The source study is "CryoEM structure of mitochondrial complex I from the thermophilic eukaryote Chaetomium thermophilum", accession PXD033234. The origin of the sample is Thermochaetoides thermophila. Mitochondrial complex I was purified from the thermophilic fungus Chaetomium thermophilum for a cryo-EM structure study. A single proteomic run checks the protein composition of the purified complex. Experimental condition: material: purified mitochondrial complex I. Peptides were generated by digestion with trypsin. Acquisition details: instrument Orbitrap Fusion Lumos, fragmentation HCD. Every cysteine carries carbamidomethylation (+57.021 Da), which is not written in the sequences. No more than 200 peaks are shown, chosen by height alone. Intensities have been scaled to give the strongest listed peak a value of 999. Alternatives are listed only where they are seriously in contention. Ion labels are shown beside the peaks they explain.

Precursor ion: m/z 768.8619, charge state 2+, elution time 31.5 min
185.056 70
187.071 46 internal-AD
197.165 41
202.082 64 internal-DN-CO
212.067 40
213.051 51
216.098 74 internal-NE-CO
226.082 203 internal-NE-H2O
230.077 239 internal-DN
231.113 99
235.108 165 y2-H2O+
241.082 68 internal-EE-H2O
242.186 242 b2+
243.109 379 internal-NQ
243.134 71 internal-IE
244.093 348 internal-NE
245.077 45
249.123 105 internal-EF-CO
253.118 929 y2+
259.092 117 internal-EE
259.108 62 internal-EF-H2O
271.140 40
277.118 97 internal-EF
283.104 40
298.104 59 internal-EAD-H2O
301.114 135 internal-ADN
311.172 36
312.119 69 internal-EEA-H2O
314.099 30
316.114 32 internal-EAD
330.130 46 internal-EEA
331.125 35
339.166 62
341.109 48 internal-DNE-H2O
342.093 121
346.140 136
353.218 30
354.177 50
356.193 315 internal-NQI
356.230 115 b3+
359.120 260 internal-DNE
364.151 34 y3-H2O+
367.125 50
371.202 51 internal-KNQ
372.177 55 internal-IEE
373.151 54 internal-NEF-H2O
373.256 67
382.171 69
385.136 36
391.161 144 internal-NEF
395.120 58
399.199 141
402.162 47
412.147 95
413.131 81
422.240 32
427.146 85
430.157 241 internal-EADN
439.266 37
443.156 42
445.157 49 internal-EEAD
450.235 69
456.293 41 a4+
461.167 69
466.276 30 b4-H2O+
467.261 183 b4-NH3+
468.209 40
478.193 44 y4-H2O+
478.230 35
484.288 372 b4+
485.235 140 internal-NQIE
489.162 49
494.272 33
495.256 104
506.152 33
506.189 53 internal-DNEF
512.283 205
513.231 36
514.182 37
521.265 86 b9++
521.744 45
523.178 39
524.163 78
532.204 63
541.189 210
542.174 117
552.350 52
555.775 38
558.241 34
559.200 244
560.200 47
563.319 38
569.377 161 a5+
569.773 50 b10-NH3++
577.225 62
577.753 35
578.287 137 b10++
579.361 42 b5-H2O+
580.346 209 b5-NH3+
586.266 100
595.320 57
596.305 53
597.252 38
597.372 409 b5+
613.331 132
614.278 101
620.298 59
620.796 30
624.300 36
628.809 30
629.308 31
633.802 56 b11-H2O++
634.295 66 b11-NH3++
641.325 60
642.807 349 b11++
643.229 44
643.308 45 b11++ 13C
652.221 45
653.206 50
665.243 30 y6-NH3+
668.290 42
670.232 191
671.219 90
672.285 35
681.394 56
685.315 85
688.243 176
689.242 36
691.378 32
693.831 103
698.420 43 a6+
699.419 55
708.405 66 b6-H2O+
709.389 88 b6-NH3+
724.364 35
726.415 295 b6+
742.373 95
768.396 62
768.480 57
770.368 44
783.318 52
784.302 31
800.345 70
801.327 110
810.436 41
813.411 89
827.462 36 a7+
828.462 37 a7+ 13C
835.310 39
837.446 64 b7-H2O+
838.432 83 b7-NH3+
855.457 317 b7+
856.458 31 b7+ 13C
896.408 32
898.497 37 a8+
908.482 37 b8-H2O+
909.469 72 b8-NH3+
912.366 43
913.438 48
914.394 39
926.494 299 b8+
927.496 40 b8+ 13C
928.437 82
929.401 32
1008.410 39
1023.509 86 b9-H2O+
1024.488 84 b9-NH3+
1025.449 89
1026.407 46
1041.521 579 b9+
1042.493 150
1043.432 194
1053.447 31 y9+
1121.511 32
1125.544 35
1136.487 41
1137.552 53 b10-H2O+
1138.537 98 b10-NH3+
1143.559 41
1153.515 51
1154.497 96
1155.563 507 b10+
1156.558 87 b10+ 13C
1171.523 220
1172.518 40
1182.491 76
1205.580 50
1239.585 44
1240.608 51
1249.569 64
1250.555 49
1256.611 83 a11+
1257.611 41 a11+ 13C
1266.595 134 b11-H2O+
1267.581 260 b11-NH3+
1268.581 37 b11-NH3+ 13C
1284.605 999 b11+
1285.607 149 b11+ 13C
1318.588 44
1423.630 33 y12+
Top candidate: IKNQIEEADNEFS (99%)
Intensity explained: 61% | Backbone bonds with an ion: 11 of 12 | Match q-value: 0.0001 | Precursor neutral mass: 1535.709 Da | Residues the ladder does not order: F12-S13